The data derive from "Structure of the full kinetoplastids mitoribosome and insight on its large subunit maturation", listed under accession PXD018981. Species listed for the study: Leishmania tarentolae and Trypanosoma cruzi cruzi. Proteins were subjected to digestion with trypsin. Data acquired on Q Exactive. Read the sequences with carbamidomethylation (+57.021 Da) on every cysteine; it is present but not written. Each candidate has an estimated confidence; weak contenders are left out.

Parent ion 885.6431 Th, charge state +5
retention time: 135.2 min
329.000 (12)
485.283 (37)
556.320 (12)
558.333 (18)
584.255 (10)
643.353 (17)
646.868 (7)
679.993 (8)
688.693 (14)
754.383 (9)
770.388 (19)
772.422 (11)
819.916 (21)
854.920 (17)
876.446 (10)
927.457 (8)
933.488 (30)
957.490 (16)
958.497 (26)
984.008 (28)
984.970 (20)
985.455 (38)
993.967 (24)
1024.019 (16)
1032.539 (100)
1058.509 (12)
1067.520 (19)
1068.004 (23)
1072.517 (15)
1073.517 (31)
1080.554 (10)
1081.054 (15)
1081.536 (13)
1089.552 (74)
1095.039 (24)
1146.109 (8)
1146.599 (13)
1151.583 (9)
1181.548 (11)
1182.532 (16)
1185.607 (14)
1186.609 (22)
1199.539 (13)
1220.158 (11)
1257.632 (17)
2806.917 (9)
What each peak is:
y5	558.333
y14^2	770.388
y15^2 +V	819.916
y16^2 +L	876.446
y17^2 +N	933.488
y18^2 +T	984.008
y19^2 +P	1032.539
y19^3	688.693
y20^2 +N	1089.552
y21^2 +I	1146.109
b11	1199.539
b16^2	854.920
b18^2 +YD	993.967
b19^2 +F	1067.520
y19-NH3^2	1024.019
y20-H2O^2	1080.554
y20-NH3^2	1081.054
b11-H2O	1181.548
b11-NH3	1182.532
b17-H2O^2	927.457
b18-H2O^2	984.970
b18-NH3^2	985.455
b19-H2O^2	1058.509
Proposed sequence: QHDSGVNQYGLKPVNAYDFINPTNLVNFGRGTSFDNLGVR, 0.90
Modifications: none; Elemental formula: C196H295N57O61; Mass error: +1.3 ppm; Bonds covered: 12 of 39; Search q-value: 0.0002
Apparently also in the isolation window: MFSFALDWQSAPVNR, charge 2, m/z 884.93; its peaks: y4 485.283, y5 556.320, b5 584.255, y6 643.353, y8 957.490, y9 1072.517, y10 1185.607